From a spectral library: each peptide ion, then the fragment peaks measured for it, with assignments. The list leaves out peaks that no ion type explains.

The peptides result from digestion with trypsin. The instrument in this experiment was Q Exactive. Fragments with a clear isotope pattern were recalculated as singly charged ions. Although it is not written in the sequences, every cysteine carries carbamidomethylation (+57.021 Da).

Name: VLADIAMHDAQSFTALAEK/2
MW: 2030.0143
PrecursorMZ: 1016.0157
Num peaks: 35
110.072 47 immonium H
120.081 100 immonium F
129.102 71 y1-18
130.087 33 y1-17
147.113 69 y1
157.134 19 internal LA-28
173.092 15 internal TA
185.128 23 internal LA
185.164 80 a2
187.072 9 internal AD
201.087 15 internal AE
201.123 20 internal DI-28
213.160 76 b2
229.119 9 internal DI
253.093 14 internal HD
258.144 50 y2-18
276.156 24 y2
284.196 41 b3
300.154 63 internal LAD
347.192 51 y3
399.223 79 b4
460.278 19 y4
512.307 11 b5
531.310 27 y5
617.796 18 b12-18^2
632.359 13 y6
816.897 18 y15^2
966.459 16 b9
1037.507 13 b10
1065.541 12 y10
1165.571 17 b11
1317.629 43 y12
1448.661 29 y13
1482.684 32 b14-18
1818.861 18 y17
Estimated probability: 99%

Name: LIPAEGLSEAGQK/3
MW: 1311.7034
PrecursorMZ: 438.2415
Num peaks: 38
101.071 6 immonium Q
102.055 14 immonium E
129.066 8 internal AG
129.102 28 y1-18
130.086 15 y1-17
141.102 53 internal PA-28
147.112 20 y1
169.059 5 internal EG-18
169.096 54 internal PA
183.076 4 internal AE-18
186.087 9 internal GQ
187.070 6 internal EG
189.087 11 internal SE-28
199.070 7 internal SE-18
199.180 100 a2
201.086 7 internal AE
217.081 12 internal SE
227.175 20 b2
257.124 5 internal AGQ
257.160 5 y2-18
258.108 8 internal AEG
258.144 12 y2-17
288.116 3 internal SEA
298.138 26 internal PAE
315.166 6 y3-17
332.192 31 y3
355.159 36 internal PAEG
386.204 5 y4-17
403.228 47 y4
468.243 20 internal PAEGL
514.256 2 y5-18
532.270 8 y5
553.334 6 a6
581.323 4 b6
619.299 37 y6
789.401 13 y8
918.442 8 y9
989.476 12 y10
Estimated probability: 99%

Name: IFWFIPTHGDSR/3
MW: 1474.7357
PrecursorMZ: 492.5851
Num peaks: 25
110.071 20 immonium H
120.080 93 immonium F
158.092 3 y1-17
159.091 40 immonium W
171.112 5 internal PT-28
175.118 12 y1
199.107 3 internal PT
233.164 39 a2
245.125 3 y2-17
261.160 8 b2
262.150 54 y2
306.159 42 internal FW-28
310.114 2 internal HGD
334.153 36 internal FW
434.196 7 y4
441.725 3 y8^2
447.240 3 b3
508.213 5 internal PTHGD
571.256 22 y5
672.304 7 y6
752.329 3 y7-17
769.355 100 y7
804.454 4 b6
882.429 6 y8
1029.495 7 y9
Estimated probability: 99%